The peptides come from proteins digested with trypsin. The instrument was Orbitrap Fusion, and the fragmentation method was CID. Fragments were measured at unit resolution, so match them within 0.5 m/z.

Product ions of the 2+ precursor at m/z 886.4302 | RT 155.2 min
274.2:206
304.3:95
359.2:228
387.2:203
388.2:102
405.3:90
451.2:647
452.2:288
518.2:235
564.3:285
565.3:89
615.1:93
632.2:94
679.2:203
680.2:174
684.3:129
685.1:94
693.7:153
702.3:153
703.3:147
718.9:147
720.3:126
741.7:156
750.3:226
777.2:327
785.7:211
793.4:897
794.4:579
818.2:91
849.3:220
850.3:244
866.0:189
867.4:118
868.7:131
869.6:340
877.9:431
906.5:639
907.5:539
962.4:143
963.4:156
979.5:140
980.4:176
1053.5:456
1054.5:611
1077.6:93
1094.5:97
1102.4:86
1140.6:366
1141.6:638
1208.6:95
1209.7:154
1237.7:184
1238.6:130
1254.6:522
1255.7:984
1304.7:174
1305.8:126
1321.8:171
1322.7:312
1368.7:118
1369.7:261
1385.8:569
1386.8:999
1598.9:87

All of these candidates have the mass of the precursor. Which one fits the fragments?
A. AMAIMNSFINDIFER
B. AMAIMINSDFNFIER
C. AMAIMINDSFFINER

A, which is AMAIMNSFINDIFER. Count of matched b and y ions: 22 for A, 13 for B and 11 for C.

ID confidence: near certain, 99%
Annotated peaks: y6 (793.4) | y3 (451.2) | y7 (906.5) | y6 13C (794.4) | y11 (1385.8) | y10 (1254.6) | y8 (1053.5) | prec-18^2 (877.9) | y9 (1140.6) | y4 (564.3) | b5 (518.2) | a4 (359.2) | y12^2 (750.3) | b8-17 (849.3) | y13^2 (785.7) | b3 (274.2) | b4 (387.2) | y5 (679.2) | b12 (1321.8) | b7-17 (702.3) | b9-17 (962.4) | b9 (979.5) | b11 (1208.6) | y2 (304.3) | b6 (632.2) | y4 13C (565.3)